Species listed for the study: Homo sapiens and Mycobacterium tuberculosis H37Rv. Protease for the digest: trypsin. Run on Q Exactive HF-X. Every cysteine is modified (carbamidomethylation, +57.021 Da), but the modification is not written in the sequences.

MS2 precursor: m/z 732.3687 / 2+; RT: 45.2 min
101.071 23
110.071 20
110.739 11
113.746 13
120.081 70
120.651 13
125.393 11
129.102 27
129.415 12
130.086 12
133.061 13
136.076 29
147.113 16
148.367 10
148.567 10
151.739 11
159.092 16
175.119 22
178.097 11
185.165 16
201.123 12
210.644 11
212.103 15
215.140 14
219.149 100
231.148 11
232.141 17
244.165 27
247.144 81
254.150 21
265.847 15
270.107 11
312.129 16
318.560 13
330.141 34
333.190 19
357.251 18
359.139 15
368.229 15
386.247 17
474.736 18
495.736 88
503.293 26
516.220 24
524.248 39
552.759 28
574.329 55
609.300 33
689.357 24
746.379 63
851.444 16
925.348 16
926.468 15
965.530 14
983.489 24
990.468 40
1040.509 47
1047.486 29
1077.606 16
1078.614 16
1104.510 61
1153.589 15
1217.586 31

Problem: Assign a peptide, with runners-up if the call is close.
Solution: FVLGGPM(+15.99)GDAGLTGR
Certainty: 99%

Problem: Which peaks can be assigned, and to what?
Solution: 219.149 (a2); 495.736 (y10 2+); 247.144 (b2); 120.081 (imm F); 746.379 (y8); 1104.510 (y12); 574.329 (y6); 1040.509 (y12-CH4SO); 990.468 (y10); 524.248 (y11 2+); 609.300 (y13 2+); 1217.586 (y13); 1047.486 (y11); 552.759 (y12 2+); 503.293 (y5); 689.357 (y7); 983.489 (y11-CH4SO); 175.119 (y1); 333.190 (y3); 232.141 (y2); 1153.589 (y13-CH4SO); 926.468 (y10-CH4SO); 359.139 (int. GGPM(+15.99)); 212.103 (int. GGP); 215.140 (int. LT)

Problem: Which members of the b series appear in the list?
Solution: b2.

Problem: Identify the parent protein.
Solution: S-adenosylmethionine synthase (metK, P9WGV1, Mycobacterium tuberculosis), residues 251 to 265.

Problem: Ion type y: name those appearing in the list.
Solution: y1, y2, y3, y5, y6, y7, y8, y10, y11, y12 and y13.

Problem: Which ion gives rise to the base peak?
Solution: The m/z 219.149 peak is a2, meaning the first 2 residues (FV), charge 1+, minus CO.